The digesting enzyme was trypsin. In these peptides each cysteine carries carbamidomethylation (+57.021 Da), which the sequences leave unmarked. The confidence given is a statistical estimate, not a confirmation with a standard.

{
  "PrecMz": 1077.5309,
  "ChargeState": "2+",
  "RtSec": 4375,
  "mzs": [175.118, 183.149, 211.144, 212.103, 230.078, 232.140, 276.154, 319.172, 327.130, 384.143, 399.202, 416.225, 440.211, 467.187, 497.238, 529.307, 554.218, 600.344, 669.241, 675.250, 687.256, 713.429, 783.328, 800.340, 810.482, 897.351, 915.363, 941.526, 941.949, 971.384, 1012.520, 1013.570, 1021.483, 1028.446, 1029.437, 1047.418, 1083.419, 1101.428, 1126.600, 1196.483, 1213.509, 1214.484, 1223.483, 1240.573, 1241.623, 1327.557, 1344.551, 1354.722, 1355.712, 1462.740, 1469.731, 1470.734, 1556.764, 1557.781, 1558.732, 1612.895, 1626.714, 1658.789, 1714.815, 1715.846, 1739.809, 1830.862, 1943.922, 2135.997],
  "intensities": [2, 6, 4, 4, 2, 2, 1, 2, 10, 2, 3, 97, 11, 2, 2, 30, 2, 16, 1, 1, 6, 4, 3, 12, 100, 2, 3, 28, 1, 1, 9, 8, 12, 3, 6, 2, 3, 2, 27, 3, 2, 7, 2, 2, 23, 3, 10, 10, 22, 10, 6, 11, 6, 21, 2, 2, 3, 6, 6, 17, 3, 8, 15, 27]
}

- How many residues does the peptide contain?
  Number of residues: 21.

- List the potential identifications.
  LPNDGTSDLDNAMPLALPSGR (99%)

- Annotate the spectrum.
  810.482 → y8
416.225 → y4
529.307 → y5
941.526 → y9
1126.600 → y11
1241.623 → y12
600.344 → y6
1943.922 → y19
800.340 → b8
440.211 → b4
1354.722 → y13
327.130 → internal-PND
1344.551 → b13
1556.764 → y15
183.149 → a2
1469.731 → y14
1714.815 → y17
211.144 → b2
212.103 → internal-PN
713.429 → y7
1196.483 → b12-NH3
1327.557 → b13-NH3
1028.446 → b10
783.328 → b8-NH3
399.202 → y4-NH3
175.118 → y1
232.140 → y2
319.172 → y3
497.238 → b5
230.078 → internal-ND

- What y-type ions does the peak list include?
  y1, y2, y3, y4, y5, y6, y7, y8, y9, y11, y12, y13, y14, y15, y17 and y19.

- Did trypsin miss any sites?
  Count: 0.

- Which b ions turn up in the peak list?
  b2, b4, b5, b8, b10 and b13.